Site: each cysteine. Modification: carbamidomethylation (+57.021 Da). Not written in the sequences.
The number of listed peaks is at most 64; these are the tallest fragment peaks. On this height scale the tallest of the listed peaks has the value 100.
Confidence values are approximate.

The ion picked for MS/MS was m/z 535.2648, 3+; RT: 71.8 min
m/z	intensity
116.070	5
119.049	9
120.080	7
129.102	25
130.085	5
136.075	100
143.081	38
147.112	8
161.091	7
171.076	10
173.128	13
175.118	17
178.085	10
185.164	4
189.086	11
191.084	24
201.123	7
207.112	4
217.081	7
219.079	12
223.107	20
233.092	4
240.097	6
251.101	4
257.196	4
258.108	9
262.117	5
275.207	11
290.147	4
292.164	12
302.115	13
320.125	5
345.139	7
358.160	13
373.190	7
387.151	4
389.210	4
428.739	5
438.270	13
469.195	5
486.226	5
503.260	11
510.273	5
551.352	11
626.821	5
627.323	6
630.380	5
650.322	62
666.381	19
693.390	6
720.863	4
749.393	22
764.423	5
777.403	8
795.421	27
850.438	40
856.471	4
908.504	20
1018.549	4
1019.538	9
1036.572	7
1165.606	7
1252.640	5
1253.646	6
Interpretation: YSTSEQLEDLYKK - 99%
Mods: none
Elemental formula: C71H110N16O26
Theoretical neutral mass: 1602.7777 Da
Matched intensity: 45%
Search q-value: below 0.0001
Protein: Eukaryotic translation initiation factor 2 subunit 1 (MEDL_47404, A0A8S3TTB9)
Organism: Mytilus edulis
Observed mass: 1602.773 Da
Residues whose order the peaks leave open: none
Peak annotations:
y1	147.112
y2	275.207
y3	438.270
y4	551.352
y5	666.381
y6	795.421
y7	908.504
y8	1036.572
y9	1165.606
y10	1252.640
y10^2	626.821
y12^2	720.863
b2	251.101
y1-18	129.102
y1-17	130.085
y2-18	257.196
y6-18^2	389.210
y8-18	1018.549
y8-17	1019.538
y8-17^2	510.273
b2-18	233.092
a2	223.107
int SEQ	345.139
int LED	358.160
immonium Y	136.075
y10^2 iso1	627.323
y10 iso1	1253.646

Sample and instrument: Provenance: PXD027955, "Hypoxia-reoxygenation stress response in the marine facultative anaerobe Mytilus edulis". The sample comes from Mytilus edulis. Sample details: material: digestive gland mitochondria; extract: phosphoprotein enrichment; treatment: hypoxia-reoxygenation (10 min anoxia, 15 min reoxygenation). Proteolytic enzyme: trypsin. Mass spectrometer: Q Exactive.